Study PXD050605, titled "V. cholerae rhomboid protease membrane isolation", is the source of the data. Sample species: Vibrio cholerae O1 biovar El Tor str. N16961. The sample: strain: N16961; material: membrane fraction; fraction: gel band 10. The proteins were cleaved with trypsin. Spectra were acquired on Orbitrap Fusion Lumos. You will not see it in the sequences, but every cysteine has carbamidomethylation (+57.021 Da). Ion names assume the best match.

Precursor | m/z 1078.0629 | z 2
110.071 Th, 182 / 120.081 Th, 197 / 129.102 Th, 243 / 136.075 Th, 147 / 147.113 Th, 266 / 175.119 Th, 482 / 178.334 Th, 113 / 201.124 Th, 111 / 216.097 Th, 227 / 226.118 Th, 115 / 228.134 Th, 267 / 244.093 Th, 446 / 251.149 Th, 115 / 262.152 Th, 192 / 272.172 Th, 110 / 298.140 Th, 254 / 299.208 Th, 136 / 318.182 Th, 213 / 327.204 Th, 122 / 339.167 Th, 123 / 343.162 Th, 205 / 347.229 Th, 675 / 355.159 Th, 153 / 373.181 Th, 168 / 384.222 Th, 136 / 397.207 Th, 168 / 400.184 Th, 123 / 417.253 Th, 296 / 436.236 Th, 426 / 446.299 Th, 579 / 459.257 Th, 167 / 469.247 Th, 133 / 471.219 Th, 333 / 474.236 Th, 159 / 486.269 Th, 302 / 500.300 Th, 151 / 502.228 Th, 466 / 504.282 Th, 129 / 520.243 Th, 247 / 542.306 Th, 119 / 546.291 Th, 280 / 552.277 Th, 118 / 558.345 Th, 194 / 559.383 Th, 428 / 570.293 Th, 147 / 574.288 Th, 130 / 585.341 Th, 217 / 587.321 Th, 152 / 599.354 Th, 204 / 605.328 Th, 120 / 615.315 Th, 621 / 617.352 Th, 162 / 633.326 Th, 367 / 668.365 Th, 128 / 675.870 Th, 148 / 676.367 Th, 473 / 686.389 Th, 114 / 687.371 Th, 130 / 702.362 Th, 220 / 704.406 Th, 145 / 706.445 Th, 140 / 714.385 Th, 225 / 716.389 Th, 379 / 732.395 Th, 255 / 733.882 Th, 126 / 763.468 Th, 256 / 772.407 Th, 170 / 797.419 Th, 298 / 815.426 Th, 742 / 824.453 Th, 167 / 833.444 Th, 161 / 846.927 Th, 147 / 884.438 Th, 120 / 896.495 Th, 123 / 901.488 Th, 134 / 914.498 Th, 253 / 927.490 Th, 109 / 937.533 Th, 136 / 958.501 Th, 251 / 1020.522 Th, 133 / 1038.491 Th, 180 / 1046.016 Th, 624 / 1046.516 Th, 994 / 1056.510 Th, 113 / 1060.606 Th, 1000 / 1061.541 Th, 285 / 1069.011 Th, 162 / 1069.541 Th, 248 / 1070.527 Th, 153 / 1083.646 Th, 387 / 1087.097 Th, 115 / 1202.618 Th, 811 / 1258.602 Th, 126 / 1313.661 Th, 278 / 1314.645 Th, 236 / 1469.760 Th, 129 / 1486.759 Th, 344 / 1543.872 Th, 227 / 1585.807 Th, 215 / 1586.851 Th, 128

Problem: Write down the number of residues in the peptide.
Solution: Residue count: 23.

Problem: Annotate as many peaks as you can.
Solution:
y1: 147.113
y5: 459.257
y6: 546.291
y8: 716.389
y10: 901.488
y11: 958.501
y13: 1202.618
y16: 1486.759
y17: 1585.807
b2: 244.093
b3: 343.162
b4: 400.184
b5: 471.219
b6: 570.293
y1-18: 129.102
y4-18: 384.222
y10-17: 884.438
y14-17: 1313.661
y16-17: 1469.760
b6-18: 552.277
a2: 216.097
parent-17(2+): 1069.541
VGA internal: 228.134
VGAV internal: 327.204
imm. F: 120.081

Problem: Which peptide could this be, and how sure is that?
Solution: DQVGAVVGVQPFGGQGLSGTGPK, 0.99

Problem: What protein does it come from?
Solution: Bifunctional protein PutA (putA, A0A5C9SX88), residues 1001 to 1023 (shared; other genes: 2).

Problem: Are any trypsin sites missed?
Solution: No, none.

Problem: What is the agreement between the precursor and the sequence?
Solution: Theoretical m/z 1078.0607; mass error +2.0 ppm.

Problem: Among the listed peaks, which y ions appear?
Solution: y1, y5, y6, y8, y10, y11, y13, y16 and y17.